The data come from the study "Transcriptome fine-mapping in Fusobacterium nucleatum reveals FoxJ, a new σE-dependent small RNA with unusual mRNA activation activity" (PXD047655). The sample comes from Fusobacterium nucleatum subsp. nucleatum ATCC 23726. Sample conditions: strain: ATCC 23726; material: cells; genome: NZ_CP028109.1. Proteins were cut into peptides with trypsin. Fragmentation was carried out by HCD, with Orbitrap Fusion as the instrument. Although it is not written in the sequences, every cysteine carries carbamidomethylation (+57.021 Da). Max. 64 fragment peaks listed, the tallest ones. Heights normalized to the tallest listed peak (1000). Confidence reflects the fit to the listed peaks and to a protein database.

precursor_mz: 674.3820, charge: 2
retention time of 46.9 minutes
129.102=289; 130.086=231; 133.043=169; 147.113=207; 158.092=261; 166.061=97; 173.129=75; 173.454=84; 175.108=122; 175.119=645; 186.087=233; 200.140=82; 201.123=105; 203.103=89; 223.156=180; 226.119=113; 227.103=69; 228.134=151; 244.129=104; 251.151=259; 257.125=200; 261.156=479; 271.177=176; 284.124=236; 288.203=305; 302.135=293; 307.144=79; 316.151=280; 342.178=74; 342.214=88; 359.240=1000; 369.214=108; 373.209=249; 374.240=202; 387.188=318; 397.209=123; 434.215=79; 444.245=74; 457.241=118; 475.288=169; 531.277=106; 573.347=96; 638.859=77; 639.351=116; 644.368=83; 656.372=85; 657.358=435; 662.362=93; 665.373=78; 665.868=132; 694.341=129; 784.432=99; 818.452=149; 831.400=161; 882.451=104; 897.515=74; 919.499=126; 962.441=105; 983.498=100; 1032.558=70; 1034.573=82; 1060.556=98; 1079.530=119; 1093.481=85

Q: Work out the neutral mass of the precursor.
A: The expression (m/z − 1.00728) × 2 evaluates to 1346.749 Da.

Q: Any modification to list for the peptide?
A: No reportable modification.

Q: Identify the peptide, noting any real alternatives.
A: APQHIIDRELR - 0.99

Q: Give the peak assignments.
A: y1 = 175.12; y2 = 288.20; y1-NH3 = 158.09; y2-NH3 = 271.18; p-NH3 2+ = 665.87; y6-NH3 = 784.43; b9 = 1060.56; y4 = 573.35; y8-NH3 = 1034.57; b4 = 434.22; p-H2O 2+ = 665.37; y10 2+ = 638.86; y7-NH3 = 897.52; a9 = 1032.56
Another precursor seems to contribute: NAAMMHYSAPEK, 2+, precursor 675.30. Ions: y1 = 147.11; b2 = 186.09; b3 = 257.13; y3 = 373.21; y4 = 444.25; y5 = 531.28; y6 = 694.34; y7 = 831.40; y8 = 962.44; y9 = 1093.48